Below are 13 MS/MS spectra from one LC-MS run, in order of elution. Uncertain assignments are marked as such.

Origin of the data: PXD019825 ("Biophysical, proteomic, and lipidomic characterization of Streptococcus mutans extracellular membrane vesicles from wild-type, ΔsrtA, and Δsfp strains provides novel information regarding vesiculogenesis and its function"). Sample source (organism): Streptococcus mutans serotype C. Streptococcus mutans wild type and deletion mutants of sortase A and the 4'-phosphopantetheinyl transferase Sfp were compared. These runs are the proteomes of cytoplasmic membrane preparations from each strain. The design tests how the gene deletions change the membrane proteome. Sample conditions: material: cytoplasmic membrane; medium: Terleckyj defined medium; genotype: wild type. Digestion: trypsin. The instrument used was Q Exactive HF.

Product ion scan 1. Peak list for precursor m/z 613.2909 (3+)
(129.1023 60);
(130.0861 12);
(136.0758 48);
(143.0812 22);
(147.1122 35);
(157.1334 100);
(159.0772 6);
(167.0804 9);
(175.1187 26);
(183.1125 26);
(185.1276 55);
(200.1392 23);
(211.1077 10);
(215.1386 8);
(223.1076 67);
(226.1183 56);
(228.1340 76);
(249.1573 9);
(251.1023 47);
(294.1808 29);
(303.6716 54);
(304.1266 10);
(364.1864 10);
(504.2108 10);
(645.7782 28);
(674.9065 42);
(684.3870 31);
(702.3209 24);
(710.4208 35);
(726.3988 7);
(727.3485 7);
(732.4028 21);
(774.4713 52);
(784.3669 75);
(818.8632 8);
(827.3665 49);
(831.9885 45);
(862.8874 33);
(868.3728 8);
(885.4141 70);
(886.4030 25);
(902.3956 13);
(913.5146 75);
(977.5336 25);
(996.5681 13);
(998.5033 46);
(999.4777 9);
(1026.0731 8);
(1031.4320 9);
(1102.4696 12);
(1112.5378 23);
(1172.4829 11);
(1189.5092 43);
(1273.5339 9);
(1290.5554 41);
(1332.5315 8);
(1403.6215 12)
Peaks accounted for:
ion	m/z
y1 +K	147.11
y2 +F	294.18
y7	902.40
y8 +E	1031.43
y9 +A	1102.47
y10 +S	1189.51
y11 +T	1290.56
y11++	645.78
y12 +L	1403.62
y12++	702.32
y14++ +SY	827.37
y15++ +A	862.89
b2 +LA	185.13
y1-H2O	129.10
y1-NH3	130.09
y10-NH3	1172.48
y11-NH3	1273.53
y14-NH3++	818.86
a2	157.13
int SYL	364.19
imm(Y)	136.08
First choice: LASYLTSAESQENQFK with a sodium ion in place of a proton (+21.982 Da); the site is not settled
Probability: 90%
Alternative assignments: none close
Source protein: Maltose/maltodextrin ABC transporter, sugar-binding protein MalX (malX, Q8DT28)

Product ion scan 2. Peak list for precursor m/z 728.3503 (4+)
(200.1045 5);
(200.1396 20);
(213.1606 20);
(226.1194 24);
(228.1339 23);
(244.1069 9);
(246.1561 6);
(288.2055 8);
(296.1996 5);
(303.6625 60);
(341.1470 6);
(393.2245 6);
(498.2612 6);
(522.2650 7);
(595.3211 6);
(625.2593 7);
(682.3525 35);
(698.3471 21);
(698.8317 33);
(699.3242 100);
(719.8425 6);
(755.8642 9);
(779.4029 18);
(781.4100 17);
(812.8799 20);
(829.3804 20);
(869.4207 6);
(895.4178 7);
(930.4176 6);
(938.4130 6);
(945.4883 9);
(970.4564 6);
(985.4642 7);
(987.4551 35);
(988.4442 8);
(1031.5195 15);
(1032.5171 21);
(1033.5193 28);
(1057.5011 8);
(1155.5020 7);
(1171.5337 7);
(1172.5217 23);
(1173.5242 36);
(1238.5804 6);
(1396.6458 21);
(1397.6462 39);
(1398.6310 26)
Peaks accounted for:
ion	m/z
y2 +AR	246.16
y3 +F	393.22
y4 +E	522.27
y6 +KE	779.40
y8 +YD	1057.50
y9 +N(+0.98)	1172.52
y11 +PQ	1397.65
y11++	699.32
y12++ +L	755.86
y13++ +N	812.88
y14++ +L	869.42
y19++	1171.53
b6	498.26
b8 +AE	698.35
b9 +M	829.38
b10 +T	930.42
b11 +G	987.46
b12 +W	1173.52
y9-NH3	1155.50
int LN-CO	200.14
int PQ	226.12
int LN	228.13
int GW	244.11
int PQN(+0.98)	341.15
First choice: KGTGPGAEMTGWLNLPQN(+0.98)YDKEEFAR
Probability: 85%
Alternative assignments: KGTGPGAEMTGWLNLPQ(+0.98)NYDKEEFAR (confidence 5%)
The fragments leave the site open.
Source protein: Glucose-6-phosphate isomerase (pgi, Q9X670)

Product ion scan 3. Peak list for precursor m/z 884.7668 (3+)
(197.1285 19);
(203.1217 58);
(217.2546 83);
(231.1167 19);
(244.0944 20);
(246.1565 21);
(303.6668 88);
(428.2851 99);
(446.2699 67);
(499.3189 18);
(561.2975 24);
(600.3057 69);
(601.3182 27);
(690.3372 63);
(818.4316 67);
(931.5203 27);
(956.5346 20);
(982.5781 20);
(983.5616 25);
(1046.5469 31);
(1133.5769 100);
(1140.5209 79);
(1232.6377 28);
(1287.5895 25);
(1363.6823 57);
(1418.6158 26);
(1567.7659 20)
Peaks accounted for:
ion	m/z
y4	446.27
y5 +D	561.30
y6 +E	690.34
y7 +K	818.43
y8 +I	931.52
y9 +D	1046.55
y10 +S	1133.58
y11 +V	1232.64
y12 +M	1363.68
y14 +GF	1567.77
b2 +VM	231.12
b11	1140.52
b12 +F	1287.59
b13 +M	1418.62
a2	203.12
First choice: VMVAAHMDEVGFMVSDIKEDGTLR via the M+2 peak
Probability: 99%
Alternative assignments: none close
Source protein: Glutamyl aminopeptidase (pepA, A0AAX1K2Q9)

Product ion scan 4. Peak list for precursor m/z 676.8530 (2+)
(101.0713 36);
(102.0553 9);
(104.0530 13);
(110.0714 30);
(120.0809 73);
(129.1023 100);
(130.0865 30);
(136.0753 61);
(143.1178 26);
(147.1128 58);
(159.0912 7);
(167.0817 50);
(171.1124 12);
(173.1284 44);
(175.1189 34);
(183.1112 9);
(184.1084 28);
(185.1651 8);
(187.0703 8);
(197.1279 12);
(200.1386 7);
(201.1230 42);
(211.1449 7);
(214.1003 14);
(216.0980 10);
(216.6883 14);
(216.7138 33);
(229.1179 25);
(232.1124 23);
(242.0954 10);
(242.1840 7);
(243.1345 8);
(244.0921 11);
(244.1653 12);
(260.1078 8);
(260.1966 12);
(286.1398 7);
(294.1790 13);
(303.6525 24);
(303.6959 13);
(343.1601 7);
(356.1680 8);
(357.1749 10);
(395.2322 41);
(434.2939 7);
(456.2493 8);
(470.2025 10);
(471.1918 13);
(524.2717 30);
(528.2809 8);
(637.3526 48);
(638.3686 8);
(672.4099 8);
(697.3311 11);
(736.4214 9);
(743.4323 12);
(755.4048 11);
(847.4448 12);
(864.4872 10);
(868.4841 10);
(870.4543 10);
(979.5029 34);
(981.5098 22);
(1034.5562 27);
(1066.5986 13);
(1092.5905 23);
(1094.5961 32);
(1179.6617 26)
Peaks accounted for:
ion	m/z
y1 +K	147.11
y2 +F	294.18
y3 +T	395.23
y4 +E	524.27
y5 +L	637.35
y6 +V	736.42
y7 +Q	864.49
y8 +D	979.50
y9 +L	1092.59
b2 +QM	260.11
y1-H2O	129.10
y1-NH3	130.09
y7-NH3	847.44
b2-H2O	242.10
b3-NH3	356.17
b4-H2O	470.20
b4-NH3	471.19
b6-H2O	697.33
a1	101.07
a2	232.11
int DQV	343.16
int LDQ	357.17
imm(E)	102.06
imm(M)	104.05
imm(F)	120.08
First choice: QMLDQVLETFK via the M+1 peak
Probability: 99%
Alternative assignments: none close
Source protein: UDP-N-acetylglucosamine 2-epimerase (non-hydrolyzing) (wecB, A0AAX1K319)

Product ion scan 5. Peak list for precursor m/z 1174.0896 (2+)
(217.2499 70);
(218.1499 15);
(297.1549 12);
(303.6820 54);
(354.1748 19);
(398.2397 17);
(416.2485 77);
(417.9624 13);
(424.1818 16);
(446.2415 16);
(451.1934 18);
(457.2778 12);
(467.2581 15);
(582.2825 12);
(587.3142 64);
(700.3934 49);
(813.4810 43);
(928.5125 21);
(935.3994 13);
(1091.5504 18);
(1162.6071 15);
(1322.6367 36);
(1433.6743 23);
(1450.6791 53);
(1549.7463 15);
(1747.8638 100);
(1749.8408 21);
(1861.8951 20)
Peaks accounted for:
ion	m/z
y2 +AK	218.15
y4 +PT	416.25
y6 +GN	587.31
y7 +L	700.39
y8 +L	813.48
y9 +D	928.51
y11 +AY	1162.61
y12 +C(+57.02)	1322.64
y13 +Q	1450.68
y14 +V	1549.75
y16 +PT	1747.86
y17 +N	1861.90
y4-H2O	398.24
y13-NH3	1433.67
b4-H2O	297.15
b5-H2O	354.17
b6-H2O	467.26
b7-NH3	582.28
First choice: GGSIGLNPTVQC(+57.02)AYDLLGNPTAK via the M+1 peak
Probability: 95%
Alternative assignments: none close
Source protein: 3-hydroxy-3-methylglutaryl coenzyme A reductase (IGS65_003485, A0AAX1K533)

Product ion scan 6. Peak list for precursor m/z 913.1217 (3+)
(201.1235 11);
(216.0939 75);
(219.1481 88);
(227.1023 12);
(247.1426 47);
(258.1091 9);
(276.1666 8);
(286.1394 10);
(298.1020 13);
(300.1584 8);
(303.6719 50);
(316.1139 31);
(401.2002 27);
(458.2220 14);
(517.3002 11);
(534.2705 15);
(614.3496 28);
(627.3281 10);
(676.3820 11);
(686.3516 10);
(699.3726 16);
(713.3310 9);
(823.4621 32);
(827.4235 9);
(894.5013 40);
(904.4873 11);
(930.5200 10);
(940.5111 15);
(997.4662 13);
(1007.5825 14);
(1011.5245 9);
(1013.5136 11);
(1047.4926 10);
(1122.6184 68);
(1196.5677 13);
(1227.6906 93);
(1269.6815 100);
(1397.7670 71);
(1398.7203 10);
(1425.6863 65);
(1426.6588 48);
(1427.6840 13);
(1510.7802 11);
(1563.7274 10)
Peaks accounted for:
ion	m/z
y4	534.27
y8	1011.52
y12	1425.69
y12++	713.33
b2 +FV	247.14
y10-NH3	1196.57
a2	219.15
int VGE	286.14
First choice: FVVGEIVEMVAHPDSDHLNIC(+57.02)QVK via the M+1 peak
Probability: 40%
Alternative assignments: FVVGEIVEMVAHPDSDHLN(+0.98)IC(+57.02)QVK (confidence 20%); something else (confidence 40%)
The extra dalton could be deamidation or an isotope peak.

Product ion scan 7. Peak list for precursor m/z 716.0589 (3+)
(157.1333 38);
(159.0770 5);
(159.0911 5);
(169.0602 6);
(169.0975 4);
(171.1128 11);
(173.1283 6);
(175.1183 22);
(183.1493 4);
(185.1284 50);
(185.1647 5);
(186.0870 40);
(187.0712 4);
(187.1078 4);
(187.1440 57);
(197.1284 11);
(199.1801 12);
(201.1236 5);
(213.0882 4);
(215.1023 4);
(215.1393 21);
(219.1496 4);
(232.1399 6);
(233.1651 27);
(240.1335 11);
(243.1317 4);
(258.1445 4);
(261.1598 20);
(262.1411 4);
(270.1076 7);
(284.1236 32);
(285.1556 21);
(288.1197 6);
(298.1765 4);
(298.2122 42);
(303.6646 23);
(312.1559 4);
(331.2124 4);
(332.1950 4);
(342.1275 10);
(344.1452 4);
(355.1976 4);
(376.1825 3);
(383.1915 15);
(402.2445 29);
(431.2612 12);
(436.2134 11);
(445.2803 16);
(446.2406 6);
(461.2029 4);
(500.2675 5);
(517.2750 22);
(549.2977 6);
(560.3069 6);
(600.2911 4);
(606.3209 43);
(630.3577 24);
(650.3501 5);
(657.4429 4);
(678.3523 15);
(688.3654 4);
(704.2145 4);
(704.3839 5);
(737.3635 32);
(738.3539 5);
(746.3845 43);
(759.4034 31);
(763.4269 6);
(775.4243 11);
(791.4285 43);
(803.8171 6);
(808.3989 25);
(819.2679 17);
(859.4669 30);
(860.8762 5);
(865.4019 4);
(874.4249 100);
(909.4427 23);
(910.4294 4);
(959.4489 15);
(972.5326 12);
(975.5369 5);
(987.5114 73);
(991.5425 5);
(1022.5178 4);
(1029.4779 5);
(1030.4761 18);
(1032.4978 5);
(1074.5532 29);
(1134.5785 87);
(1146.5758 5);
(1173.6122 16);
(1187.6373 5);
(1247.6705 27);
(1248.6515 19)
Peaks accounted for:
ion	m/z
y4	431.26
y5 +E	560.31
y6 +W	746.38
y7 +I	859.47
b6	678.35
b7 +L	791.43
b10 +PAD	1074.55
b11 +V	1173.61
b4-NH3	461.20
a6	650.35
imm(W)	159.09
First choice: KYADSLLPADVLIWEQGVK via the M+1 peak
Probability: 90%
Alternative assignments: none close

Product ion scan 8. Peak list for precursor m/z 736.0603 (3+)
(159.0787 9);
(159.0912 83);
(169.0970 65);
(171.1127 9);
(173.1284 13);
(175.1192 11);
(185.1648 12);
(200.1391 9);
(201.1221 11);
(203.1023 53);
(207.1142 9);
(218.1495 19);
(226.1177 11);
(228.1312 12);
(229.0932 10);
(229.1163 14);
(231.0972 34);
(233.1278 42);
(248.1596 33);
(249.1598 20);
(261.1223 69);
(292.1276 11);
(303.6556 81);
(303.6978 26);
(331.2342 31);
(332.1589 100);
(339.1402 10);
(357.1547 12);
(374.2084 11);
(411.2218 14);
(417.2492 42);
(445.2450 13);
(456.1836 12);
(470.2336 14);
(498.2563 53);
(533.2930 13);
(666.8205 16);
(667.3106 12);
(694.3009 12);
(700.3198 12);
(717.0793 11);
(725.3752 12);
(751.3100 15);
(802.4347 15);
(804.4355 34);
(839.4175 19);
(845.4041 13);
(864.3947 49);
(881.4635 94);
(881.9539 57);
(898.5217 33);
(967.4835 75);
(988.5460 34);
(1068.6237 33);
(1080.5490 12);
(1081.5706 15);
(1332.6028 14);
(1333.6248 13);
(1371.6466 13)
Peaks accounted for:
ion	m/z
y2 +AK	218.15
y3 +L	331.23
y8	898.52
y10 +GL	1068.62
y14++	804.44
y16++ +PG	881.46
b2 +AP	169.10
b3 +Y	332.16
b4 +I	445.25
y2-H2O	200.14
y2-NH3	201.12
a4	417.25
int PYI	374.21
int PGWD	456.18
imm(W)	159.09
First choice: APYIPGWDTHGLPIEQ(+0.98)VLAK
Probability: 85%
Alternative assignments: something else (confidence 15%)
Source protein: Isoleucine--tRNA ligase (ileS, Q8DVD3)

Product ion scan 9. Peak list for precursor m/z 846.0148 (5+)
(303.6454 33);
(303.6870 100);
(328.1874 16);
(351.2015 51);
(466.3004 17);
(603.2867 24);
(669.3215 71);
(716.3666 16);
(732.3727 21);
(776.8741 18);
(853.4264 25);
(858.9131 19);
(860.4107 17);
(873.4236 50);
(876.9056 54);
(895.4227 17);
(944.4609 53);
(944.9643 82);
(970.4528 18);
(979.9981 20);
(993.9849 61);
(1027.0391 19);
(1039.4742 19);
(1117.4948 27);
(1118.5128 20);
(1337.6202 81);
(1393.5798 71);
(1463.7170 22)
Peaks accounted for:
ion	m/z
y3 +FGK	351.20
y5 +HD	603.29
y6 +L	716.37
y7 +H	853.43
y11	1337.62
y11++	669.32
y13++ +NT	776.87
y15++ +AE	876.91
b8	873.42
b10 +ED	1117.49
b12 +FE	1393.58
b17++	944.46
b18++ +V	993.98
int PIVGV	466.30
b17++ M+1	944.96
First choice: LRATGMQDEDFEKPIVGVISTWAENTPC(+57.02)NIHLHDFGK
Probability: 90%
Alternative assignments: none close
Source protein: Dihydroxy-acid dehydratase (ilvD, Q8DRT7)

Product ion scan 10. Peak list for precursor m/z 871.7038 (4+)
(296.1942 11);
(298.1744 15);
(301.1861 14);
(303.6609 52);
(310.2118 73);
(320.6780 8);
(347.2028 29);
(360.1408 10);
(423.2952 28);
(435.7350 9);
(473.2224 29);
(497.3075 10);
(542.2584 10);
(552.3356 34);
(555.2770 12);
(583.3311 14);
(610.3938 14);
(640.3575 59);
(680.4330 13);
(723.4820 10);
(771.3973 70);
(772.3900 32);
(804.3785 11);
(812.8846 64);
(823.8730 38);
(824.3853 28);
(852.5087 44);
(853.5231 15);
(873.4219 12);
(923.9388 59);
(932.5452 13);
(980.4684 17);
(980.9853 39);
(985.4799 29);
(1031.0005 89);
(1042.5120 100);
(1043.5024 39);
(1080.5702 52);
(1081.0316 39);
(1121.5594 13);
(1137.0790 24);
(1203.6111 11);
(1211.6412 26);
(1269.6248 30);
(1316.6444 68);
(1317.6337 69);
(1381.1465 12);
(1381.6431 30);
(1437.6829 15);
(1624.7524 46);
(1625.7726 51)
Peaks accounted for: none
First choice: no peptide assigned

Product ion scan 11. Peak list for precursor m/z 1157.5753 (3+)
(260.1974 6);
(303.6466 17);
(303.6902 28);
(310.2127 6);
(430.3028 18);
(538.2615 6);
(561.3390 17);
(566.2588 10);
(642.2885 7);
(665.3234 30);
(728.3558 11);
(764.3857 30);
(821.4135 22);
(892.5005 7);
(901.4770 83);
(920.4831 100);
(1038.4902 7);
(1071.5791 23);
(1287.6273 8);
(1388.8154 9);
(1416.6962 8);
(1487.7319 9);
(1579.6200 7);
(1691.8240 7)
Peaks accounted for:
ion	m/z
y2 +IK	260.20
y4 +GL	430.30
y5 +M	561.34
y8 +PNE	901.48
y10 +GL	1071.58
y13 +EES	1416.70
y14 +A	1487.73
y16 +GF	1691.82
b5	566.26
b6 +V	665.32
b7 +V	764.39
b8 +G	821.41
b9 +V	920.48
b13-H2O	1287.63
a5	538.26
int PNEMGL	642.29
First choice: HEADIVVGVPNSSLSAAMGFAEESGLPNEMGLIK via the M+1 peak
Probability: 90%
Alternative assignments: none close
Source protein: Amidophosphoribosyltransferase (purF, A0AAX1K2K2)

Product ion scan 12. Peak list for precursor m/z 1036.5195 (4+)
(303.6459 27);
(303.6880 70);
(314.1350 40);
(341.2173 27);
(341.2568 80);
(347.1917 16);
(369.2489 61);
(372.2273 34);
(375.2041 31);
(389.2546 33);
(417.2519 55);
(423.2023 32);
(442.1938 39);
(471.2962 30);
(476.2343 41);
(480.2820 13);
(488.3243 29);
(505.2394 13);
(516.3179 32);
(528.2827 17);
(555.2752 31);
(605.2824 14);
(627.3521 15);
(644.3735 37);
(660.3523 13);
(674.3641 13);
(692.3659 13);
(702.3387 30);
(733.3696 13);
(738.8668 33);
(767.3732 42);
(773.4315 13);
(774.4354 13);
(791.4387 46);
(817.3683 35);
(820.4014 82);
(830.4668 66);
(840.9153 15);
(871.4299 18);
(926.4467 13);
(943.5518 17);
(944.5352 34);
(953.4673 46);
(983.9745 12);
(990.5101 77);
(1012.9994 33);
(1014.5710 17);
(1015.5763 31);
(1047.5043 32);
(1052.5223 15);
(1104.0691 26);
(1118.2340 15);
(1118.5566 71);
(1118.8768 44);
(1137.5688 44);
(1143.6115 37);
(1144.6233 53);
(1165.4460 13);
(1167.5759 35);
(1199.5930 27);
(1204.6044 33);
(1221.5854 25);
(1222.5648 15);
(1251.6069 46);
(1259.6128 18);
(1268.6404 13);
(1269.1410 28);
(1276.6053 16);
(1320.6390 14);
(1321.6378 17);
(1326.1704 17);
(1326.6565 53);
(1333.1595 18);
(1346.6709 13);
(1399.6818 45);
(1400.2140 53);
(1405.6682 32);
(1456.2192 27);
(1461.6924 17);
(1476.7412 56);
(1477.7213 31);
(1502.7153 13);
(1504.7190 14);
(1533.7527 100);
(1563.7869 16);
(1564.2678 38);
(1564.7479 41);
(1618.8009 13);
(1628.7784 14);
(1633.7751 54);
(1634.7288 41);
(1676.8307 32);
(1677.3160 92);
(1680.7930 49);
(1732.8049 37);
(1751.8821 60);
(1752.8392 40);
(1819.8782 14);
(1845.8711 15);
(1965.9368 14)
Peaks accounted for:
ion	m/z
y3 +AEK	347.19
y4 +E	476.23
y5 +E	605.28
y6 +K	733.37
y7 +S	820.40
y9 +GI	990.51
y10 +F	1137.57
y11 +N	1251.61
y13 +PQ	1476.74
y13++	738.87
y14 +G	1533.75
y14++	767.37
y15 +F	1680.79
y15++	840.92
y16 +A	1751.88
y18 +DV	1965.94
y20++ +LK	1104.07
y23++ +ETV	1268.64
y24++ +D	1326.17
y25++ +F	1399.68
y26++ +L	1456.22
y28++ +SQ	1563.79
y30++ +PE	1676.83
y30+++	1118.23
b4	369.25
b5 +F	516.32
b6 +Q	644.37
b7 +F	791.44
b6-NH3	627.35
b7-H2O	773.43
b16-H2O	1819.88
a4	341.26
a5	488.32
int PES	314.14
int VFQ	375.20
int GLVF	417.25
int FQF	423.20
int PESQ	442.19
int PESQL	555.28
y23++ M+1	1269.14
First choice: VGLVFQFPESQLFDETVLKDVAFGPQNFGISKEEAEK
Probability: 90%
Alternative assignments: none close

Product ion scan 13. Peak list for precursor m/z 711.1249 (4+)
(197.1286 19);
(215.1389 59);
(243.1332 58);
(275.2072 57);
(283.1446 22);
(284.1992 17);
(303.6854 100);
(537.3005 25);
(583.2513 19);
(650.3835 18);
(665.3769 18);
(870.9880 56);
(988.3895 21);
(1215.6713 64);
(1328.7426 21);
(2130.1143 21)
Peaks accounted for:
ion	m/z
y2 +KK	275.21
y4 +FN(+0.98)	537.30
y5 +I	650.38
y10	1215.67
y11 +I	1328.74
y15++	870.99
b5	583.25
b8 +FEE	988.39
a2	283.14
int EL-CO	215.14
int EL	243.13
First choice: FYSANFEELGIIEISLDHLIFN(+0.98)KK
Probability: 90%
Alternative assignments: none close
Source protein: Galactokinase (galK, P96993)